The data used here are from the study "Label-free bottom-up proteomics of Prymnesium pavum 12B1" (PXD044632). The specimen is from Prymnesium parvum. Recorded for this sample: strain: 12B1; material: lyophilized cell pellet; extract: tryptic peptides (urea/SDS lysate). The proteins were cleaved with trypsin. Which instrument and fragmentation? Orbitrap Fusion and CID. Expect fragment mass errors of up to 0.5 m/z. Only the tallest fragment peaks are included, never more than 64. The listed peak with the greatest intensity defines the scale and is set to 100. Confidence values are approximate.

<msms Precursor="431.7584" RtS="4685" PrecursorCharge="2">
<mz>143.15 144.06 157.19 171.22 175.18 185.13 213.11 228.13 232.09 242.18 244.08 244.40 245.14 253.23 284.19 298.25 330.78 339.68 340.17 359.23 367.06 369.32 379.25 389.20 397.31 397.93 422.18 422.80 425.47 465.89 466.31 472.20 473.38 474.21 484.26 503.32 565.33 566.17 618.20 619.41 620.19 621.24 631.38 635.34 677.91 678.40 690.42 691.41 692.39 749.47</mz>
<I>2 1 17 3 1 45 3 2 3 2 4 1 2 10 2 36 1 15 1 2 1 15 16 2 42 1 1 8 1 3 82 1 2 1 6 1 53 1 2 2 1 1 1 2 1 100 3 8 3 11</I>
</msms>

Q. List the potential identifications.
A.
* IALVSFGR [0.99]

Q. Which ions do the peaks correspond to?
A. 678.40 -> y6 | 466.31 -> y4 | 565.33 -> y5 | 185.13 -> b2 | 397.31 -> b4 | 298.25 -> b3 | 157.19 -> a2 | 379.25 -> y3 | 369.32 -> a4 | 339.68 -> y6^2 | 749.47 -> y7 | 422.80 -> parent-H2O^2 | 484.26 -> b5 | 232.09 -> y2 | 566.17 -> y5 isotope